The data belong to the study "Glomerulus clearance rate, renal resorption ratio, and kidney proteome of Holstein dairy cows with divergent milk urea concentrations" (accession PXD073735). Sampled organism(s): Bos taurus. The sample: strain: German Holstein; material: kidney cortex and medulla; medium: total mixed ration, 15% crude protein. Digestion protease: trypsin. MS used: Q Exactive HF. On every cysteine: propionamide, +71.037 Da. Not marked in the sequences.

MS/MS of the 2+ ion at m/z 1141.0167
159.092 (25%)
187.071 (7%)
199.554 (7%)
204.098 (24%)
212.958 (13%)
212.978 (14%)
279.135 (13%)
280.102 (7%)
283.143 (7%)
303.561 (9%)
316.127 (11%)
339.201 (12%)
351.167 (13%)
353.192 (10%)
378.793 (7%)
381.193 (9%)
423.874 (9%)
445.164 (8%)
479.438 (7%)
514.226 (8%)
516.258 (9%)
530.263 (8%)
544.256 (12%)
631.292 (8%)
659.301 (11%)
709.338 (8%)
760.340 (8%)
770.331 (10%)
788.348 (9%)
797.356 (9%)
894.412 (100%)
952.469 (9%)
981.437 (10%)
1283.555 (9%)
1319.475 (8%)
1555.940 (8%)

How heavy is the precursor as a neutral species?
2280.019 Da, where the mass equals 2 times (m/z − 1.00728).

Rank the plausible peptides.
1. TLWEEEPIQCSPPWYFGQ (99%)

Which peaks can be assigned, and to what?
imm W (159.092) | y2-NH3 (187.071) | y2 (204.098) | int. WE (316.127) | int. PIQ (339.201) | y3 (351.167) | int. PPW (381.193) | y4 (514.226) | b4 (530.263) | int. PPWY (544.256) | b5 (659.301) | b6-H2O (770.331) | b6 (788.348) | y6 (797.356) | y7 (894.412) | y8 (981.437) | y10 (1283.555)